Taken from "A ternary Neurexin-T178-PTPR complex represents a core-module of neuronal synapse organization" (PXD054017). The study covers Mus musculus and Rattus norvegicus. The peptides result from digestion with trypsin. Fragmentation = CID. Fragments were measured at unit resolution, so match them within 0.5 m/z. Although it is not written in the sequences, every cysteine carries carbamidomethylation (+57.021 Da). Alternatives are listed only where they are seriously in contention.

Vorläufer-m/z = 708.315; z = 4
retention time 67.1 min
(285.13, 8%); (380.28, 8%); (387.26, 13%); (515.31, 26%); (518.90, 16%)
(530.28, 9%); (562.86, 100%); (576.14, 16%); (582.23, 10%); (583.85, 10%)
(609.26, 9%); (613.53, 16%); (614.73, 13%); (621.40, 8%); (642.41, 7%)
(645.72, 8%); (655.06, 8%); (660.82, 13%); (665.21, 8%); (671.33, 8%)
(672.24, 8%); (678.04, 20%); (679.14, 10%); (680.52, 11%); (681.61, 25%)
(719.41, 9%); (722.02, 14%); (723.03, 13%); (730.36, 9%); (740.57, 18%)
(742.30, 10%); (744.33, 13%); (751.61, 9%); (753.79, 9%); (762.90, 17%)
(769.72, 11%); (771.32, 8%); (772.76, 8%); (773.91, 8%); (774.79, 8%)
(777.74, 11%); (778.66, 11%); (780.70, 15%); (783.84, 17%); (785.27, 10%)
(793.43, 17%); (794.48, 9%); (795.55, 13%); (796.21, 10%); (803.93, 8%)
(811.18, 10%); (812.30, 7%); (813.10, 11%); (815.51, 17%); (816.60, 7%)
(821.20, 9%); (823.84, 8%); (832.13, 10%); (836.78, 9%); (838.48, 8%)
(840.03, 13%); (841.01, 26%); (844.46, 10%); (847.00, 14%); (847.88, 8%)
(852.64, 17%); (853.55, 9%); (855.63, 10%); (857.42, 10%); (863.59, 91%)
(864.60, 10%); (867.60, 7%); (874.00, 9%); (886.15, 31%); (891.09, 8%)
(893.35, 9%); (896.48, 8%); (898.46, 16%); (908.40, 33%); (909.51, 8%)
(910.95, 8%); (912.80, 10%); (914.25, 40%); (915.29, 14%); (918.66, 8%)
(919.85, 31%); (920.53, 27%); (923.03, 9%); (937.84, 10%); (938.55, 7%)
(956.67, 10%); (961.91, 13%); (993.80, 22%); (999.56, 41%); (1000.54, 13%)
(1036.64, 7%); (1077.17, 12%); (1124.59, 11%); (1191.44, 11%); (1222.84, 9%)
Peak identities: y3 (387.26); y4 (515.31); y8²⁺ (518.90); b4-H2O (576.14); b11²⁺ (719.41); y6 (793.43); y6 isotope (794.48); b13²⁺ (841.01); b6 (886.15); y7 (908.40); y7 isotope (909.51); b15²⁺ (961.91); y8 (1036.64); b17²⁺ (1077.17); b9-H2O (1191.44)
ID: EYWDYESHVVEWGNQDDYQLVR (very high)
Chemical formula: C128H172N32O42; Calculated monoisotopic mass: 2829.2307 Da; Explained intensity: 17%; Backbone bonds with an ion: 9 of 21; Measured neutral mass: 2829.231 Da